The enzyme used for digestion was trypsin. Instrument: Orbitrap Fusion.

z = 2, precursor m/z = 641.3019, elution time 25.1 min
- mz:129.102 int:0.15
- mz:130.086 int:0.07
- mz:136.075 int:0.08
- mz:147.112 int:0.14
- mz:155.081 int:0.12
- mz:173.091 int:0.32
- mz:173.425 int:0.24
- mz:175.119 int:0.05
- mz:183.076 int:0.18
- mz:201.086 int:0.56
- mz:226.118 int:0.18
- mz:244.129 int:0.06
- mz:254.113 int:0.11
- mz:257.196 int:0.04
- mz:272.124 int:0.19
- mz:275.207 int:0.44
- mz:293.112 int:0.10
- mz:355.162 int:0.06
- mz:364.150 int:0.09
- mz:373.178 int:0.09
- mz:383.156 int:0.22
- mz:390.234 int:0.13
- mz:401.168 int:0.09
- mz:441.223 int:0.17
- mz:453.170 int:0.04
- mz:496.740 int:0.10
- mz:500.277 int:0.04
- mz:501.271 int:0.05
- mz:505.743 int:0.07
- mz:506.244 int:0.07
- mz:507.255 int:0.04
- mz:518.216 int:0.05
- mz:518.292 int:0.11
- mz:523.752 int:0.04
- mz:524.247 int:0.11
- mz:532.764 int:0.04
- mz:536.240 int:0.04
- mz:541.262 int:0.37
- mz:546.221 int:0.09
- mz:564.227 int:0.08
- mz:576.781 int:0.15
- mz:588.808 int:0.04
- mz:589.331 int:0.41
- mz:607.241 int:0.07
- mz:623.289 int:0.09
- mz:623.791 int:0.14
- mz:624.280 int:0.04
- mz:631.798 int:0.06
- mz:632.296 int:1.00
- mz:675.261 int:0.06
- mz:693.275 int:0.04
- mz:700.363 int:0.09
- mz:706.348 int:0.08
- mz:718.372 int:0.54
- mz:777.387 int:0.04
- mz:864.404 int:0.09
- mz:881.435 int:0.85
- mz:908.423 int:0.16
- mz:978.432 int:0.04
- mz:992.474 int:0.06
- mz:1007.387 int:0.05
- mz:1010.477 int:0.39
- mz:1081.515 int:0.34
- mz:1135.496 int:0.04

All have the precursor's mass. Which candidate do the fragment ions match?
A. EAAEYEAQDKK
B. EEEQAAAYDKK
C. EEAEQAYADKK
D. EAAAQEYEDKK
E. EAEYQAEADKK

Pick A, EAAEYEAQDKK. b and y ions that find a matching peak: 20 for A, 6 for B, 6 for C, 12 for D and 9 for E.

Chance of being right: 99%
Marked peaks: y1 = 147.11, y2 = 275.21, y3 = 390.23, y4 = 518.29, y5 = 589.33, y6 = 718.37, y7 = 881.44, y7++ = 441.22, y8 = 1010.48, y8++ = 505.74, y9 = 1081.52, y9++ = 541.26, y10++ = 576.78, b2 = 201.09, b3 = 272.12, b4 = 401.17, b5 = 564.23, b6 = 693.28, b9 = 1007.39, b10 = 1135.50, y1-H2O = 129.10, y1-NH3 = 130.09, y2-H2O = 257.20, y4-H2O = 500.28, y4-NH3 = 501.27, y6-H2O = 700.36, y7-NH3 = 864.40, y8-H2O = 992.47, y8-H2O++ = 496.74, b2-H2O = 183.08, b3-H2O = 254.11, b4-H2O = 383.16, b5-H2O = 546.22, b6-H2O = 675.26, a2 = 173.09, a3 = 244.13, parent-H2O++ = 632.30, int(EY) = 293.11, int(AEY) = 364.15, immonium Y = 136.08, y8++ isotope = 506.24